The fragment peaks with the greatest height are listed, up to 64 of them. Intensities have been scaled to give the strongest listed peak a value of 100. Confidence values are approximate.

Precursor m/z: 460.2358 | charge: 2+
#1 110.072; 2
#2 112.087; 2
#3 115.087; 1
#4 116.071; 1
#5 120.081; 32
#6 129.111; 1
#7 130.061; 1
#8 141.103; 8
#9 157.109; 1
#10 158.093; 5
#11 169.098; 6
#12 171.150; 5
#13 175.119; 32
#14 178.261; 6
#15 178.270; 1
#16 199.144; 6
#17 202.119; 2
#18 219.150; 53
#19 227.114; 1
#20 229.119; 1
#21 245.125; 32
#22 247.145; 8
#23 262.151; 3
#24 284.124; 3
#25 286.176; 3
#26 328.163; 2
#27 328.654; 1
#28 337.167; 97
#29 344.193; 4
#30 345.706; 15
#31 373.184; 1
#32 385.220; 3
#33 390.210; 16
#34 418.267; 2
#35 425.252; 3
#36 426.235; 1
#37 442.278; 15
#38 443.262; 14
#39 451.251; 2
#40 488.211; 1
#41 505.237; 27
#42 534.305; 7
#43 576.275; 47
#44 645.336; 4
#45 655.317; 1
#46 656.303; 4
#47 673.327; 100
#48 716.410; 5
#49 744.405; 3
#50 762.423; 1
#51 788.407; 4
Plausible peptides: {"FVPADNTR": 0.99}
Precursor mass error: +1.2 ppm | Explained intensity: 75% | Protein: 6-phosphogluconolactonase (pgl, Q2KCB7) | Position in protein: 72-79 | Measured neutral mass: 918.457 Da | Residues the ladder does not order: F1-V2, N6-T7
Assigned peaks: 112.087 (Imm-R-NH3) | 120.081 (Imm-F) | 141.103 (int(PA-CO)) | 157.109 (y1-H2O) | 158.093 (y1-NH3) | 169.098 (int(PA)) | 175.119 (y1) | 219.150 (a2) | 247.145 (b2) | 284.124 (int(PAD)) | 328.163 (y6-H2O 2+) | 328.654 (y6-NH3 2+) | 337.167 (y6 2+) | 373.184 (y3-NH3) | 390.210 (y3) | 488.211 (y4-NH3) | 505.237 (y4) | 576.275 (y5) | 655.317 (y6-H2O) | 656.303 (y6-NH3) | 673.327 (y6)
Further peaks fit a co-eluting peptide: LDRPYVR (2+), giving 229.119 (b2) | 385.220 (b3) | 534.305 (y4) | 645.336 (b5) | 744.405 (b6)

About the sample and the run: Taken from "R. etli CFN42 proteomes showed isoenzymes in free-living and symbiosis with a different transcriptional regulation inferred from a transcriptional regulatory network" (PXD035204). The material is from Rhizobium etli CFN 42. Experimental condition: strain: CFN42; material: free-living cells; setting: free-living culture; time: 6 h growth; medium: minimal medium with ammonium chloride and succinate. Enzyme: trypsin. Which instrument and fragmentation? LTQ and HCD.